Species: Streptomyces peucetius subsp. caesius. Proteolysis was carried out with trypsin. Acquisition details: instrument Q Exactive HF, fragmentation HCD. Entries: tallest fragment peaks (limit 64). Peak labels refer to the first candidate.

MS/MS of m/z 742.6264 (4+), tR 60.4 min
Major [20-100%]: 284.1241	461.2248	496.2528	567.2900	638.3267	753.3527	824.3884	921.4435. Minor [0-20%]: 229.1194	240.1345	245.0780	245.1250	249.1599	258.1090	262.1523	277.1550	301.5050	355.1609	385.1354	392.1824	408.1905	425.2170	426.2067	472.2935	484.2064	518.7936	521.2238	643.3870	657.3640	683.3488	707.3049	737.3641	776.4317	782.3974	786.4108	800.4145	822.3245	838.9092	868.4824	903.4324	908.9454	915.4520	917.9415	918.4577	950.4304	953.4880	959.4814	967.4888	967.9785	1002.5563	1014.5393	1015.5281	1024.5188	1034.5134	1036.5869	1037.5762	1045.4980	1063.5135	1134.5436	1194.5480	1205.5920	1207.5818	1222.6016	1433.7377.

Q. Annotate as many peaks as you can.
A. 229.1194 -> int VE, 245.0780 -> int DE, 245.1250 -> y2-NH3+, 249.1599 -> a2+, 258.1090 -> int ADA, 262.1523 -> y2+, 277.1550 -> b2+, 284.1241 -> int PAD, 355.1609 -> int PADA, 392.1824 -> b3+, 408.1905 -> y3-NH3+, 425.2170 -> y3+, 461.2248 -> y9++, 496.2528 -> y4+, 521.2238 -> b4+, 567.2900 -> y5+, 638.3267 -> y6+, 707.3049 -> b5+, 753.3527 -> y7+, 822.3245 -> b6+, 824.3884 -> y8+, 838.9092 -> b14++, 903.4324 -> y9-H2O+, 908.9454 -> b16-H2O++, 917.9415 -> b16++, 921.4435 -> y9+, 950.4304 -> b7+, 967.4888 -> b17++, 1015.5281 -> b18-NH3++, 1034.5134 -> y10+, 1045.4980 -> b8-H2O+, 1063.5135 -> b8+, 1134.5436 -> b9+, 1205.5920 -> b10+

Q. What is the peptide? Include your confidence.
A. LYDEWDKLAAKVEDGTVLPADAAAYSR, 0.99

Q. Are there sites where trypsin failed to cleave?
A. 2 left uncut: after K7 and K11.